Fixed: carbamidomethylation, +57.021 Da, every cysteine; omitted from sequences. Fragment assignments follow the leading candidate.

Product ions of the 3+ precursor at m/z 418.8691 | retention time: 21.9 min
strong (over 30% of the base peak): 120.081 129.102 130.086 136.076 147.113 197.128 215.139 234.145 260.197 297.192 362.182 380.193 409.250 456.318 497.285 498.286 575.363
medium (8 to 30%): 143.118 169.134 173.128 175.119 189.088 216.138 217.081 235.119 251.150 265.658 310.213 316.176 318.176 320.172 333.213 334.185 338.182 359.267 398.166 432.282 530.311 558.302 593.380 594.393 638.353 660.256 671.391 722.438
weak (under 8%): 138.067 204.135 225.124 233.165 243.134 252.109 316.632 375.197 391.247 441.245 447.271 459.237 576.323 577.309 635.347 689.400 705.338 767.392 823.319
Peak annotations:
F immonium	120.081
y1-H2O	129.102
y1-NH3	130.086
Y immonium	136.076
y1	147.113
y2	234.145
y3	333.213
y4	432.282
b5	660.256
b6	823.319
Leading candidate: FNHTCYVVSK [confident]
Chemical formula: C56H83N15O16S | Theoretical neutral mass: 1253.5863 Da | Error: -0.7 ppm | Neutral mass: 1253.585 Da | Stretches of unproven order: F1-C5
Probable co-eluting peptide: ELHPVLK, 2+, precursor 418.26. Ions: b2 243.134, y2 260.197, y3 359.267, b3 380.193, y4 456.318, y5 593.380, b6 689.400

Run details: Recorded for this sample: organism: Metallosphaera javensis and Candidatus Micrarchaeota ARM-1; material: whole cells; treatment: co-culture with symbiont ARM-1. The digesting enzyme was trypsin. Instrument = Orbitrap Exploris 480; fragmentation = HCD.